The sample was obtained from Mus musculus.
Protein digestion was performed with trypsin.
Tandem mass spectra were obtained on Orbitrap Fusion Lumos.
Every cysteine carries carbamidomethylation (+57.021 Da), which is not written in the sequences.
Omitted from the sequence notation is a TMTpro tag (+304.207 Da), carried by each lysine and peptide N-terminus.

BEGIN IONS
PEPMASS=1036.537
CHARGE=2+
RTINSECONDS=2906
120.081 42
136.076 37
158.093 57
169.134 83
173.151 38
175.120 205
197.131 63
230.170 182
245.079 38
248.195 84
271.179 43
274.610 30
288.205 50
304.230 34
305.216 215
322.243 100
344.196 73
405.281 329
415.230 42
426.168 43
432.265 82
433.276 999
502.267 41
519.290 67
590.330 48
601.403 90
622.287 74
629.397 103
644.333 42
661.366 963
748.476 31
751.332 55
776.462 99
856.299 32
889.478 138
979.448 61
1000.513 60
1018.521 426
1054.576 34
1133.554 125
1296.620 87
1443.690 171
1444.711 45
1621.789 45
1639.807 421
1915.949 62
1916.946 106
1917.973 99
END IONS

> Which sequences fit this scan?
QPVFYDELDAASGSLR (high)

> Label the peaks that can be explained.
175.120  y1
288.205  y2
519.290  y5
590.330  y6
661.366  y7
889.478  y9
1018.521  y10
1133.554  y11
1296.620  y12
1443.690  y13
1639.807  y15
433.276  b1
629.397  b3
776.462  b4
158.093  y1-NH3
271.179  y2-NH3
415.230  y4-NH3
502.267  y5-NH3
644.333  y7-NH3
1000.513  y10-H2O
1621.789  y15-H2O
405.281  a1
601.403  a3
748.476  a4
169.134  internal PV-CO
197.131  internal PV
245.079  internal DE
344.196  internal PVF
426.168  internal FYD
622.287  internal PVFYD
751.332  internal PVFYDE
120.081  immonium F
136.076  immonium Y
305.216  tag ion

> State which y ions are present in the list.
y1, y2, y5, y6, y7, y9, y10, y11, y12, y13 and y15.

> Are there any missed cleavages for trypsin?
Missed cleavages: none.